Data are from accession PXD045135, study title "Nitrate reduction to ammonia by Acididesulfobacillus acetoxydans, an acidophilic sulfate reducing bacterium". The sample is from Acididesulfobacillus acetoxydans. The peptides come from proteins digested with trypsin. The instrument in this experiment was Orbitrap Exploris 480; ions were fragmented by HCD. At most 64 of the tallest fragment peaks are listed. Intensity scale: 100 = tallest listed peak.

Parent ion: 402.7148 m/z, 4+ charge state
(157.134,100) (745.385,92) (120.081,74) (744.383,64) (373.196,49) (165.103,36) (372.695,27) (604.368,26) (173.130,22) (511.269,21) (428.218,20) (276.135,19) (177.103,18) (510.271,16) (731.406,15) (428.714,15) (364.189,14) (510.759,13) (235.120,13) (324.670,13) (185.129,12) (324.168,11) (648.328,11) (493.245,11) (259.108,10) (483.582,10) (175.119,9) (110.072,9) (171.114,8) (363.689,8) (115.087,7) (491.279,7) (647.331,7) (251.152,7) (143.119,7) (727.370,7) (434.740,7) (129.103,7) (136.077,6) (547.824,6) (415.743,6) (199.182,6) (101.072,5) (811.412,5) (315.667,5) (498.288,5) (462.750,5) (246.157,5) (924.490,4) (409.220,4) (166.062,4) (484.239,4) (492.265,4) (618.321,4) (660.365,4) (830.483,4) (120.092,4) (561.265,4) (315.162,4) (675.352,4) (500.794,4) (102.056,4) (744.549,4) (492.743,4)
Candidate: AAQLYHLHLQEER
Posterior probability: 0.90
Next best: n/a
Molecular formula: C71H110N22O21; Precursor mass error: +5.3 ppm; Intensity explained: 6%; Bonds covered: 4 of 12; From protein: Prephenate dehydratase (pheA, A0A8S0Y2P9); Residues: 158-170; Protein's organism: Acididesulfobacillus acetoxydans; Neutral mass: 1606.830 Da; Order taken from the database: A1-H6, H8-L9, Q10-E12
Ions assigned:
(157.134,100)[?] (745.385,92)[?] (120.081,74)[?] (744.383,64)[?] (373.196,49)[?] (165.103,36)[?] (372.695,27)[?] (604.368,26)[?] (173.130,22)[?] (511.269,21)[?] (428.218,20)[?] (276.135,19)[?] (177.103,18)[?] (510.271,16)[?] (731.406,15)[?] (428.714,15)[?] (364.189,14)[?] (510.759,13)[?] (235.120,13)[?] (324.670,13)[?] (185.129,12)[?] (324.168,11)[?] (648.328,11)[?] (493.245,11)[?] (259.108,10)[?] (483.582,10)[?] (175.119,9)[y1+] (110.072,9)[imm H] (171.114,8)[?] (363.689,8)[?] (115.087,7)[a2+] (491.279,7)[?] (647.331,7)[?] (251.152,7)[?] (143.119,7)[?] (727.370,7)[?] (434.740,7)[?] (129.103,7)[?] (136.077,6)[imm Y] (547.824,6)[?] (415.743,6)[?] (199.182,6)[?] (101.072,5)[imm Q] (811.412,5)[y6+] (315.667,5)[?] (498.288,5)[?] (462.750,5)[y7++] (246.157,5)[?] (924.490,4)[y7+] (409.220,4)[?] (166.062,4)[?] (484.239,4)[?] (492.265,4)[?] (618.321,4)[?] (660.365,4)[?] (830.483,4)[?] (120.092,4)[?] (561.265,4)[y4+] (315.162,4)[?] (675.352,4)[?] (500.794,4)[?] (102.056,4)[imm E] (744.549,4)[?] (492.743,4)[?]
Probably mixed in: AIFQPHTFSR, 3+, precursor 401.88. Ions: b2+ 185.129, y3+ 409.220, y4+ 510.271, y5+ 647.331, y6+ 744.383